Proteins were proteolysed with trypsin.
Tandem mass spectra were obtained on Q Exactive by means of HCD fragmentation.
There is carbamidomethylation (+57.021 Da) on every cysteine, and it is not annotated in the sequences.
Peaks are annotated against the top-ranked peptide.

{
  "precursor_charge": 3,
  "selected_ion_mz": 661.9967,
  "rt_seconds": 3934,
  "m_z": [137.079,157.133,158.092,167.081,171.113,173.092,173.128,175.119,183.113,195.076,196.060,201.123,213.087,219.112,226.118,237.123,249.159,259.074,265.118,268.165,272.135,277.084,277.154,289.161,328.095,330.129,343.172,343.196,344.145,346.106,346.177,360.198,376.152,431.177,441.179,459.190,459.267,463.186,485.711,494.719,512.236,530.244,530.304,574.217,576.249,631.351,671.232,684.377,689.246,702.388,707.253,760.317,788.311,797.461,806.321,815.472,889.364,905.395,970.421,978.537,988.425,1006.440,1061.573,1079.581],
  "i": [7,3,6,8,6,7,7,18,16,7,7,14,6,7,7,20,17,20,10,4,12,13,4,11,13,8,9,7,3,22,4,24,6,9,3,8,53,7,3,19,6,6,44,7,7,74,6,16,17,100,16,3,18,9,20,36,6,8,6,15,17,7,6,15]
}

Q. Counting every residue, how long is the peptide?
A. It contains 18 residues.

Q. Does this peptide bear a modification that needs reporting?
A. Modified: yes (oxidation on M2).

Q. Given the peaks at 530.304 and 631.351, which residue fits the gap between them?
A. The gap amounts to 101.047; the matching residue is threonine (T) at residue mass 101.048.

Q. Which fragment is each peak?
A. y(1) = 175.12, y(2) = 289.16, y(3) = 360.20, y(4) = 459.27, y(5) = 530.30, y(6) = 631.35, y(7) = 702.39, y(8) = 815.47, y(9) = 978.54, y(10) = 1079.58, b(2) = 277.08, b(6) = 707.25, b(7) = 806.32, b(8) = 905.40, b(9) = 1006.44, y(1)-NH3 = 158.09, y(2)-NH3 = 272.14, y(3)-NH3 = 343.17, y(7)-H2O = 684.38, y(8)-H2O = 797.46, y(10)-H2O = 1061.57, b(2)-CH4SO = 213.09, b(2)-H2O = 259.07, b(3)-H2O = 346.11, b(4)-H2O = 459.19, b(5)-H2O = 574.22, b(6)-H2O = 689.25, b(7)-H2O = 788.31, b(9)-H2O = 988.43, AV internal = 171.11, AT internal = 173.09, SL-CO internal = 173.13, SL-H2O internal = 183.11, SL internal = 201.12, TY-CO internal = 237.12, YI-CO internal = 249.16, TY internal = 265.12, YI internal = 277.15, DDV internal = 330.13, ATAV internal = 343.20, LDD internal = 344.15, SLDD internal = 431.18, M[Oxidation]SLD internal = 463.19

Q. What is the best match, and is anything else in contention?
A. EM[Oxidation]SLDDVVTYIATAVANR (confidence 0.99)